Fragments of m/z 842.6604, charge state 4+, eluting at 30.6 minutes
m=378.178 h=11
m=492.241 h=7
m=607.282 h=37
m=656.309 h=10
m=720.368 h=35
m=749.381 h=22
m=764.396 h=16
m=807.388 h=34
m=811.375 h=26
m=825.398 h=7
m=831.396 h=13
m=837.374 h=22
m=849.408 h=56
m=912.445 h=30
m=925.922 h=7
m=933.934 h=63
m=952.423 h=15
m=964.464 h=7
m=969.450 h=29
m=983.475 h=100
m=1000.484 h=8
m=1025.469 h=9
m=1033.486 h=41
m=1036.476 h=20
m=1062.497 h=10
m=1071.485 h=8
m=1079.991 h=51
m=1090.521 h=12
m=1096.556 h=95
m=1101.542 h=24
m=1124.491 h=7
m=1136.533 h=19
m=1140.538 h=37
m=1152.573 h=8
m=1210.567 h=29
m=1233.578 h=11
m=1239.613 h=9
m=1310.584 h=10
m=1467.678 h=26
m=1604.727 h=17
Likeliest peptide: KSQIEYYALLSGSSVHHYAGNNVELGTAC(+71.04)GK
Assignment confidence: 70%
Competing matches: other (confidence 30%)
Neutral mass: 3366.612 Da
Ions assigned:
b_8: 983.475
b_9: 1096.556
y_8: 849.408
y_21^2: 1079.991
y_6: 607.282
y_7: 720.368
b_22^3: 807.388
b_7: 912.445
b_22^2: 1210.567
y_14: 1467.678
b_6: 749.381
y_20^2: 1036.476
y_22^2: 1136.533
y_15: 1604.727
y_8-18: 831.396
y_12: 1233.578
y_3: 378.178
y_21-17^2: 1071.485
b_8^2: 492.241

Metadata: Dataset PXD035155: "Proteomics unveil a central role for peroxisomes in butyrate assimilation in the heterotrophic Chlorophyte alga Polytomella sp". Species sampled: Polytomella sp. SAG 198.80. Experimental condition: strain: SAG 198.80; material: cells; medium: HAP medium with acetate (1 gC/L); time: exponential growth phase. The proteins underwent trypsin digestion. The experiment used Q Exactive HF as its mass spectrometer.